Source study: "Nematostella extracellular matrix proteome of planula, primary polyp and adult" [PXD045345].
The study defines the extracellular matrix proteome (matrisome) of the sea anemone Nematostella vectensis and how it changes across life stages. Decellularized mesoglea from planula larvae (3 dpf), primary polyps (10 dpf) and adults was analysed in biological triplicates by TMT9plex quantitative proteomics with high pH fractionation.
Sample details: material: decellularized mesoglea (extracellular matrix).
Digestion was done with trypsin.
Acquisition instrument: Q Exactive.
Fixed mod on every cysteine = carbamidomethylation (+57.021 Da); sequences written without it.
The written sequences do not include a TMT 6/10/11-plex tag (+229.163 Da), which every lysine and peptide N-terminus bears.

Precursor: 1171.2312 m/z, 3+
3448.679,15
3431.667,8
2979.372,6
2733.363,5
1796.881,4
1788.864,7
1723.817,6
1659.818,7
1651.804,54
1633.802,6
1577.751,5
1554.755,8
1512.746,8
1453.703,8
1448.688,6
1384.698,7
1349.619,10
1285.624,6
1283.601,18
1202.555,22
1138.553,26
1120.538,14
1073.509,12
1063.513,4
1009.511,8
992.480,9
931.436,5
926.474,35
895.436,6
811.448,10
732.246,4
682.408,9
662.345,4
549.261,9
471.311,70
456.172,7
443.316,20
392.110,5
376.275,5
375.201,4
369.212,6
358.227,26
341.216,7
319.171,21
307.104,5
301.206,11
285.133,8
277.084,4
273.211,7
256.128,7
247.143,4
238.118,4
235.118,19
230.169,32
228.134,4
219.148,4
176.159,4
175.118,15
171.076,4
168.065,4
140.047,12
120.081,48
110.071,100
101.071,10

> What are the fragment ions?
mz,ion
175.118,y1 +R
319.171,y3 +GS
549.261,y5 +TE
662.345,y6 +I
992.480,y9 +GCL
1063.513,y10 +A
1120.538,y11 +G
1283.601,y12 +Y
1453.703,y14 +GI
1554.755,y15 +T
1651.804,y16 +P
1788.864,y17 +H
301.206,b1 +A
358.227,b2 +G
471.311,b3 +L
682.408,b5 +PN
811.448,b6 +E
926.474,b7 +D
1073.509,b8 +M[Oxidation]
1202.555,b9 +E
1349.619,b10 +F
1448.688,b11 +V
1723.817,b13 +QF
1633.802,y16-H2O
1009.511,b8-CH4SO
1138.553,b9-CH4SO
1285.624,b10-CH4SO
1384.698,b11-CH4SO
1512.746,b12-CH4SO
1659.818,b13-CH4SO
1796.881,b14-CH4SO
273.211,a1
443.316,a3
219.148,FV-CO internal
228.134,VQ internal
235.118,HP internal
238.118,PTG-H2O internal
247.143,FV internal
256.128,PTG internal
277.084,M[Oxidation]E internal
285.133,FH internal
369.212,PTGI internal
375.201,FVQ internal
392.110,EDM[Oxidation] internal
456.172,PNED internal
732.246,PNEDM[Oxidation]E internal
101.071,imm(Q)
110.071,imm(H)
120.081,imm(F)
230.169,tag ion

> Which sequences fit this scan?
1) AGLPNEDM[Oxidation]EFVQFHPTGIYGAGCLITEGSR [99%]

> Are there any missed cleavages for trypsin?
No, none.

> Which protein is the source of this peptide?
succinate dehydrogenase (NEMVEDRAFT_v1g113343, A7SCJ3), residues 257 to 286.

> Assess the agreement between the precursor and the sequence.
We calculate m/z 1171.2323, so the error is -0.9 ppm.

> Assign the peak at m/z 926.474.
The signal at m/z 926.474 corresponds to b7, namely the first 7 residues (AGLPNED), charge 1+.